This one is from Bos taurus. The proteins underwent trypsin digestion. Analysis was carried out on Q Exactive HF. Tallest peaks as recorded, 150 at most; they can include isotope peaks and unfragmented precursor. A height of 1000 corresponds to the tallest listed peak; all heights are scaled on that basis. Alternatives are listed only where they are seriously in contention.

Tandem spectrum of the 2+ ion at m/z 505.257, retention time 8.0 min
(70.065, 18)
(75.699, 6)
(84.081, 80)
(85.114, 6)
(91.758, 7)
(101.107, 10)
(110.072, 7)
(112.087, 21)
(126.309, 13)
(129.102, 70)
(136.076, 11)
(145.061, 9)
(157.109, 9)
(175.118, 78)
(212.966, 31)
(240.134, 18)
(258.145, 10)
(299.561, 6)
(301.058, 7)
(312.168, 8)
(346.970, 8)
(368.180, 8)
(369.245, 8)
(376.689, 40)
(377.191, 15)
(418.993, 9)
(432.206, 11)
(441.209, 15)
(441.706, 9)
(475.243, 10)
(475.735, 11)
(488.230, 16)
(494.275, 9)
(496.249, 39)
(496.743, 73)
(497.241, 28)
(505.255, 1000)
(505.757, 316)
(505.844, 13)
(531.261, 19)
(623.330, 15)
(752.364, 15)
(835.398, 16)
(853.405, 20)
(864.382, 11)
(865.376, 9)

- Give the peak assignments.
  m/z 84.081: immonium K-NH3
m/z 101.107: a(1)
m/z 112.087: immonium R-NH3
m/z 136.076: immonium Y
m/z 157.109: y(1)-H2O
m/z 175.118: y(1)
m/z 240.134: b(2)-H2O
m/z 258.145: b(2)
m/z 312.168: y(4)++
m/z 368.180: y(5)-NH3++
m/z 376.689: y(5)++
m/z 377.191: y(5)++ 13C
m/z 432.206: y(6)-H2O++
m/z 441.209: y(6)++
m/z 441.706: y(6)++ 13C
m/z 494.275: y(3)
m/z 496.249: precursor-H2O++
m/z 496.743: precursor-NH3++
m/z 497.241: precursor-NH3++ 13C
m/z 505.255: precursor++
m/z 505.757: precursor++ 13C
m/z 623.330: y(4)
m/z 752.364: y(5)
m/z 835.398: b(6)
m/z 864.382: y(6)-NH3

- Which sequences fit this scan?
  KEEEYRR (98%)